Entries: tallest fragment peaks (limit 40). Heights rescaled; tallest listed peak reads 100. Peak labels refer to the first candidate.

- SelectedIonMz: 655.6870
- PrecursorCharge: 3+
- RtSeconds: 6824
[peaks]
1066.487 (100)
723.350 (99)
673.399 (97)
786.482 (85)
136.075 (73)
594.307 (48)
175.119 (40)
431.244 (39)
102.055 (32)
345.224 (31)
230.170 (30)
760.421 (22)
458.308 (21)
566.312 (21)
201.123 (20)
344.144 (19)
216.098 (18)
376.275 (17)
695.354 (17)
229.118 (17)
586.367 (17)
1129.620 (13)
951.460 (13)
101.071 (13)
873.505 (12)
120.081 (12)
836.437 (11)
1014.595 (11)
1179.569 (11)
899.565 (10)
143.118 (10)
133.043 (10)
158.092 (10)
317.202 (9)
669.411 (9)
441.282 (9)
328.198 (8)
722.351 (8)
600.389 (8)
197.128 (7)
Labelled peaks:
imm Q	101.071
imm E	102.055
imm Y	136.075
y1-17	158.092
y1	175.119
LS internal	201.123
SQ internal	216.098
LN(+0.98) internal	229.118
whole tag	230.170
b1	317.202
y3-17	328.198
LN(+0.98)D internal	344.144
y3	345.224
b2	431.244
y4-17	441.282
y4	458.308
a3	566.312
y5	586.367
b3	594.307
y6	673.399
a4	695.354
b4	723.350
y7	786.482
b5	836.437
y8	899.565
b6	951.460
y9	1014.595
b7	1066.487
y10	1129.620
b8	1179.569
Candidate: (+229.16)-SNYELN(+0.98)DILSQLGIR (0.99)
Calculated monoisotopic mass: 1964.0418 Da | Matched intensity: 89% | Bonds covered: 13 of 14 | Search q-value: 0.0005 | Neutral mass: 1964.039 Da | Stretches of unproven order: G13-I14

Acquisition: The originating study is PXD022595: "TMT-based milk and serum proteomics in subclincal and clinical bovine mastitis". The specimen is from Bos taurus. Sample details: material: serum. Peptides were produced with trypsin as the protease. Spectrometer: Q Exactive.